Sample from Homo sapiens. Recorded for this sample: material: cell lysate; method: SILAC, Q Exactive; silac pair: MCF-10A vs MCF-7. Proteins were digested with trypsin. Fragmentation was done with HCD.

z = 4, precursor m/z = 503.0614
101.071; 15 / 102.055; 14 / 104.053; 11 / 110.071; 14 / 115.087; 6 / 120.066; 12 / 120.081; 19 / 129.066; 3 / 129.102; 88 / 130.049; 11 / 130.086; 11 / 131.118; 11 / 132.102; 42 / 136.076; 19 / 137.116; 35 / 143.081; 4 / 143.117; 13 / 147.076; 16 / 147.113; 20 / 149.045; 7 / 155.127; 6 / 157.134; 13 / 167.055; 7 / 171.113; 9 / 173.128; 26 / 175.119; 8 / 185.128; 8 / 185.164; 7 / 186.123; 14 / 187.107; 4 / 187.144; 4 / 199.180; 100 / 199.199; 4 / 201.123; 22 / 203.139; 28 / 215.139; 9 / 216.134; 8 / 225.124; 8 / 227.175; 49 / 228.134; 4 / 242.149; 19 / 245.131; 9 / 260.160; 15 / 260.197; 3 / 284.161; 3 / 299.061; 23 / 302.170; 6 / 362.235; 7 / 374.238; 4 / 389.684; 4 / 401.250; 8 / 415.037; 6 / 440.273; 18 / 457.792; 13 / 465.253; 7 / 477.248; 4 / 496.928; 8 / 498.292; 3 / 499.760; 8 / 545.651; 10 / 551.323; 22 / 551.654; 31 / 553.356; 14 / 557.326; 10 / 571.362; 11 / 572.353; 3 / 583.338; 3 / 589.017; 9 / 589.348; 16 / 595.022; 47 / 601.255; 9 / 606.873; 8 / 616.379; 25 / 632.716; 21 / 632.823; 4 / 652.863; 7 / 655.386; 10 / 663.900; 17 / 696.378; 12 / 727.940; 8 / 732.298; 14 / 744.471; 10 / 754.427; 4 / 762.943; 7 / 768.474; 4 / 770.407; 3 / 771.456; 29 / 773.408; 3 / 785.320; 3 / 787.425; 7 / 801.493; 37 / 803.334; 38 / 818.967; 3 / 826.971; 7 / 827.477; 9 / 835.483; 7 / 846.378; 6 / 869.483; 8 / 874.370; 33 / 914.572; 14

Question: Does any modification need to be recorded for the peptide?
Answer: The answer is no.

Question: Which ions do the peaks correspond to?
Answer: y1 = 147.113, y2 = 260.197, y3 = 374.238, y6 = 616.379, y7 = 744.471, y8 = 801.493, y8^2 = 401.250, y9 = 914.572, y9^2 = 457.792, y11^3 = 362.235, y12^2 = 571.362, y13^2 = 606.873, y14^2 = 663.900, y15^2 = 727.940, y16^2 = 771.456, y17^2 = 835.483, y17^3 = 557.326, y18^3 = 595.022, y19^3 = 632.716, b2 = 227.175, y1-18 = 129.102, y1-17 = 130.086, y14-17^2 = 655.386, y16-17^2 = 762.943, y17-17^2 = 826.971, a2 = 199.180, internal GAV = 228.134, Imm-Q = 101.071, y17-17^2 isotope = 827.477

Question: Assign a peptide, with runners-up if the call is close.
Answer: {"ILLQSKNAGAVIGKGGKNIK": 0.99}

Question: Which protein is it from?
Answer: Heterogeneous nuclear ribonucleoprotein K (HNRNPK, P61978), residues 47 to 66.

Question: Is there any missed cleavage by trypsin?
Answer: 3, namely after K6, K14 and K17.

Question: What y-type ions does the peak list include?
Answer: y1, y2, y3, y6, y7, y8, y9, y11, y12, y13, y14, y15, y16, y17, y18 and y19.

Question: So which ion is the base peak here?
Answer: The annotation at m/z 199.180 is a2, which stands for the first 2 residues (IL), charge 1+, minus CO.